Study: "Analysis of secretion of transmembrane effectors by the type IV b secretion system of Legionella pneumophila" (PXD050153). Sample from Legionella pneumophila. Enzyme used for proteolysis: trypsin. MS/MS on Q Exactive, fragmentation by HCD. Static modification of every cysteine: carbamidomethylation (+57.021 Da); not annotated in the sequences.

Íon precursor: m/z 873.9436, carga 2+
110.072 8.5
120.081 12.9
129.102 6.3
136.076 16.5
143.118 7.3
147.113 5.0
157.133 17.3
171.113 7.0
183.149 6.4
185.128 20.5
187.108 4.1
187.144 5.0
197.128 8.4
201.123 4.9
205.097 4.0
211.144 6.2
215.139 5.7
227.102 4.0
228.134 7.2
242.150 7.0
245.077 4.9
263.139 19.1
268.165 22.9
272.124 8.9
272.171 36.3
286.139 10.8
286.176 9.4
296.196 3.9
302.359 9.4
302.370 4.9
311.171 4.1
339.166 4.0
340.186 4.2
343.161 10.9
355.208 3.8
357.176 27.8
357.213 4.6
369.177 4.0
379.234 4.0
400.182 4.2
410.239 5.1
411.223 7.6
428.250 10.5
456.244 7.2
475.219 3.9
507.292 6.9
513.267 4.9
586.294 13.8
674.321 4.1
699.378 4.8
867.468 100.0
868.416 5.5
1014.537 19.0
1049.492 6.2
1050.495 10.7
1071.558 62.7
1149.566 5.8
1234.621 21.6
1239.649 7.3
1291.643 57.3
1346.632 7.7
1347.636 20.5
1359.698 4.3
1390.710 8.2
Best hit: ALGDVGYGFPAINAEPR
Match confidence: high
Next best: -
Molecular formula: C79H119N21O24
Precursor mass error: -0.6 ppm
Measured neutral mass: 1745.873 Da
Cleavage: one end was not made by the enzyme
Stretches of unproven order: A1-L2, P10-A11, N13-E15, P16-R17
Fragment annotation: 272.171 = y2, 586.294 = y5, 699.378 = y6, 867.468 = y8, 1014.537 = y9, 1071.558 = y10, 1234.621 = y11, 1291.643 = y12, 1390.710 = y13, 185.128 = b2, 242.150 = b3, 357.176 = b4, 456.244 = b5, 513.267 = b6, 339.166 = b4-18, 157.133 = a2, 428.250 = a5, 143.118 = internal LG-28, 171.113 = internal LG, 205.097 = internal GF, 227.102 = internal EP, 228.134 = internal IN, 272.124 = internal GDV, 286.139 = internal LGD, 120.081 = immonium F, 136.076 = immonium Y